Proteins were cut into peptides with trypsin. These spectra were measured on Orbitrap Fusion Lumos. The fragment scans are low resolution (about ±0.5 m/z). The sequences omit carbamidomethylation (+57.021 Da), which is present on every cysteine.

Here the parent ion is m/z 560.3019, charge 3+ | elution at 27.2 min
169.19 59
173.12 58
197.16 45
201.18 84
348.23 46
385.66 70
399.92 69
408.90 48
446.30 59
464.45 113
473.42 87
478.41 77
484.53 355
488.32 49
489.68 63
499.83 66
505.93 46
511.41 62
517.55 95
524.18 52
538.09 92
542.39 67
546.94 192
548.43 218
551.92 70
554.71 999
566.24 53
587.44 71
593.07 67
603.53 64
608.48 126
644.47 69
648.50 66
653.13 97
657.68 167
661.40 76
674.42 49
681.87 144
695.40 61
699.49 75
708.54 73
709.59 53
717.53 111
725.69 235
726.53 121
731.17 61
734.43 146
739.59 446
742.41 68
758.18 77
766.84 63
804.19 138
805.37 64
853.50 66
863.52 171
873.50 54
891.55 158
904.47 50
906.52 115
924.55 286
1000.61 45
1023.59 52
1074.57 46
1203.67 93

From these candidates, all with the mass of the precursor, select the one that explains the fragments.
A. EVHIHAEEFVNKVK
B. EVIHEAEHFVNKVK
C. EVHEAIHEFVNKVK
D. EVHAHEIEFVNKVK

C
Matched b and y ions: 12 for A, 11 for B, 15 for C and 12 for D.

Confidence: 0.99
Annotated peaks: 201.18 a2, 348.23 b3-H2O, 408.90 b7 2+, 464.45 b8-H2O 2+, 473.42 b8 2+, 484.53 y12 3+, 488.32 y4, 517.55 y13 3+, 546.94 b9 2+, 548.43 y9-H2O 2+ or b5-H2O, 554.71 precursor-H2O 3+, 566.24 b5, 593.07 y10 2+, 653.13 b11 2+, 657.68 y11 2+, 661.40 b6-H2O, 717.53 b12 2+ or y6-NH3, 725.69 y12 2+, 734.43 y6, 863.52 y7, 1000.61 y8, 1074.57 b9-H2O